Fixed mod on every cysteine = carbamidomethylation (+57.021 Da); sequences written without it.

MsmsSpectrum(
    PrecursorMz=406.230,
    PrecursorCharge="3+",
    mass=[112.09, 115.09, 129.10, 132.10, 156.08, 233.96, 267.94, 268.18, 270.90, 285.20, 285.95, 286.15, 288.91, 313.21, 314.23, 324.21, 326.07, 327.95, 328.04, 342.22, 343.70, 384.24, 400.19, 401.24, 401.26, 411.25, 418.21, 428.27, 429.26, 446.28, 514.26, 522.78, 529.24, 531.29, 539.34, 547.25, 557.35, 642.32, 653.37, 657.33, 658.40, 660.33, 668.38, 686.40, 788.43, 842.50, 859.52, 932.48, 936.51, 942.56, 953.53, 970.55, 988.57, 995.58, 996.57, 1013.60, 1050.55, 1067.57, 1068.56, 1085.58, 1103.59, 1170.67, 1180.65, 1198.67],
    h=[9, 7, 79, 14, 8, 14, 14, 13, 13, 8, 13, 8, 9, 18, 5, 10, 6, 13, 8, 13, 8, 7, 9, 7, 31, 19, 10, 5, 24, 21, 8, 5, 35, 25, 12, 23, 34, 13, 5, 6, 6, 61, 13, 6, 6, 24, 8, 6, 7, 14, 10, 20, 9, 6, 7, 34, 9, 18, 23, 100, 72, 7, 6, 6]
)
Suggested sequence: RKGSKERQDL
Certainty: secure
Other possibilities: none close
Molecular formula: C49H89N19O17
Explained intensity: 57%
Protein match: Multifunctional fusion protein (alh-6, G5EC31)
Position in protein: 41-50
Measured neutral mass: 1215.668 Da
Residues whose order the peaks leave open: R1-K2
Fragment matches:
112.09,imm. R-17
132.10,y1
268.18,b2-17
285.20,b2
286.15,internal ER
314.23,a3
324.21,b3-18
342.22,b3
343.70,b6(2+)
400.19,internal RQD
401.26,a4
411.25,b4-18
429.26,b4
514.26,y4-17
529.24,internal ERQD
531.29,y4
539.34,b5-18
557.35,b5
642.32,y5-18
658.40,a6
660.33,y5
668.38,b6-18
686.40,b6
788.43,y6
842.50,b7
932.48,y8
942.56,a8
953.53,b8-17
970.55,b8
1067.57,b9-18
1068.56,b9-17
1085.58,b9

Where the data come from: Organism(s): Caenorhabditis elegans. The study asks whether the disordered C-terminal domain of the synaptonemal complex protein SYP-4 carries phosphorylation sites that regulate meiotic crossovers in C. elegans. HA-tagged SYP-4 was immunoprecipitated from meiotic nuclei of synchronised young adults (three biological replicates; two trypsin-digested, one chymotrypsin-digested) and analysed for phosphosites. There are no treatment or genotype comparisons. The protease used was chymotrypsin.